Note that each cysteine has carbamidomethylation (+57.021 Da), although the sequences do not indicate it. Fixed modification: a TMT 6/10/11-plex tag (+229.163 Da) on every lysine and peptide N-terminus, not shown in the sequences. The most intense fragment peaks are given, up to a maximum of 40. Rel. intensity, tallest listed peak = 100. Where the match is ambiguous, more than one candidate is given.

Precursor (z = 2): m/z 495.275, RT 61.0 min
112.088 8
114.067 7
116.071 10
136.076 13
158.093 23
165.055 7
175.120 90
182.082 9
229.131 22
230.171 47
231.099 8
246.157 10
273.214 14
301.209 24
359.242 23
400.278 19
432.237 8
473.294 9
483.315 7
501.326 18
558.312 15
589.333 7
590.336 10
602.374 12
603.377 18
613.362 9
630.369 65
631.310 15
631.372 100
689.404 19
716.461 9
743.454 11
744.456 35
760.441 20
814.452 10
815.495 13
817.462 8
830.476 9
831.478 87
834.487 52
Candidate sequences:
1. AAADWAR | good
Formula: C41[13C]4H69N12[15N]O12; Monoisotopic mass: 988.5293 Da; Cleavages seen: 4 of 6; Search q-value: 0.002; From protein: DegV family protein (Dhaf_2801, B8FXA6); Location: 130-136; Protein's organism: Desulfitobacterium hafniense; Stretches of unproven order: A2-D4
Fragment ions: immonium R-NH3 at 112.088 | y1-NH3+ at 158.093 | y1+ at 175.120 | y2-NH3+ at 229.131 | cleaved tag at 230.171 | y2+ at 246.157 | a1+ at 273.214 | b1+ at 301.209 | y3+ at 432.237 | b4+ at 558.312

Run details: organism=Desulfitobacterium hafniense DCB-2. Experimental condition: strain: DCB-2; material: cells; extract: OFF-Gel peptide fraction; fraction: 06. Protease for the digest: trypsin. Fragmentation was carried out by HCD, with Orbitrap Fusion Lumos as the instrument.